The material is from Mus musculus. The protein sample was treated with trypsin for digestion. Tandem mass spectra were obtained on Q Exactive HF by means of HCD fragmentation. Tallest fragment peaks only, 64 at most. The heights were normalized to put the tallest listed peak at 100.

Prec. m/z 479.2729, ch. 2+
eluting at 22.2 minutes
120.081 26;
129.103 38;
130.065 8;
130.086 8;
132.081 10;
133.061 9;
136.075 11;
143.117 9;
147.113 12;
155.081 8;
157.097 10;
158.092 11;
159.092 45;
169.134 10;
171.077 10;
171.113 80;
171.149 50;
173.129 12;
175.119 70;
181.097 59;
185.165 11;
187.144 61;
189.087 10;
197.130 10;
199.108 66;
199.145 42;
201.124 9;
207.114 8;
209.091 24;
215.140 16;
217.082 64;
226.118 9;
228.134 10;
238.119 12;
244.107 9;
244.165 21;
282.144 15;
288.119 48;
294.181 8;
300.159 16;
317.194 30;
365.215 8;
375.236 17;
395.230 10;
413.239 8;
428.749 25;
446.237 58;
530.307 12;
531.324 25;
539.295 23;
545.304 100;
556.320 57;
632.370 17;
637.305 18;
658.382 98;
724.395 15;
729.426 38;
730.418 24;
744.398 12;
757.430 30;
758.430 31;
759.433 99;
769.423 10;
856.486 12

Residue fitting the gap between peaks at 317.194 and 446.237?
Gap 129.043: glutamate (E), residue mass 129.043.

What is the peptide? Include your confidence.
TPTLVEAAR
How sure: 99%

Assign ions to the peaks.
y1-NH3 = 158.092, a2 = 171.113, y1 = 175.119, b2-H2O = 181.097, internal TL-CO = 187.144, internal TL-H2O = 197.130, b2 = 199.108, internal TL = 215.140, b3-H2O = 282.144, b3 = 300.159, y3 = 317.194, b4-H2O = 395.230, b4 = 413.239, y8(2+) = 428.749, y4 = 446.237, y5 = 545.304, y6 = 658.382, y7 = 759.433, y8 = 856.486

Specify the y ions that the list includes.
y1, y3, y4, y5, y6, y7 and y8.

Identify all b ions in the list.
b2, b3 and b4.

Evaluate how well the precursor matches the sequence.
With a calculated m/z of 479.2718, the error comes to +2.2 ppm.